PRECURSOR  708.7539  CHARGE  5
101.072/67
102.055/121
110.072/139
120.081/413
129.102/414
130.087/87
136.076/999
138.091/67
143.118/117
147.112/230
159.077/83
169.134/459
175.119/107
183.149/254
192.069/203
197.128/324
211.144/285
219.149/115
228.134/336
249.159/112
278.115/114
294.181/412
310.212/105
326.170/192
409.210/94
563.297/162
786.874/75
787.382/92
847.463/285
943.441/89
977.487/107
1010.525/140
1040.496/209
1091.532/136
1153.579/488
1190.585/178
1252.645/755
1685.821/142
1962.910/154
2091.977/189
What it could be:
1) KWFTHNEPIVPVEGGYLYDFHYPNKVDFK (high, 99%)
Modifications: none
Elemental formula: C171H235N39O44
Matched intensity: 82%
Backbone bonds with an ion: 14 of 28
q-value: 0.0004
Source protein: 6-phospho-beta-glucosidase GmuD (gmuD, O05508)
Organism: Bacillus subtilis
Neutral mass: 3538.733 Da
Residues the ladder does not order: K1-T4, H5-E7, P11-V12, G14-Y16, Y18-H21, P23-V26
Interpreted peaks:
102.06  immonium E
110.07  immonium H
120.08  immonium F
129.10  y1-H2O
130.09  y1-NH3
136.08  immonium Y
147.11  y1
169.13  internal-VP-CO
183.15  internal-PI-CO
197.13  internal-VP
211.14  internal-PI
278.12  internal-GGY
294.18  y2
310.21  internal-PIV
326.17  internal-PVE
409.21  y3
563.30  b4
786.87  y12++
787.38  y12++ M+1
847.46  y7
943.44  b7
1010.53  y8
1040.50  b8
1153.58  b9
1252.65  b10
1685.82  y13
1962.91  y16
2091.98  y17

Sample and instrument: This one is from Bacillus subtilis subsp. subtilis str. 168. The sample was digested using trypsin. MS/MS acquired on Q Exactive.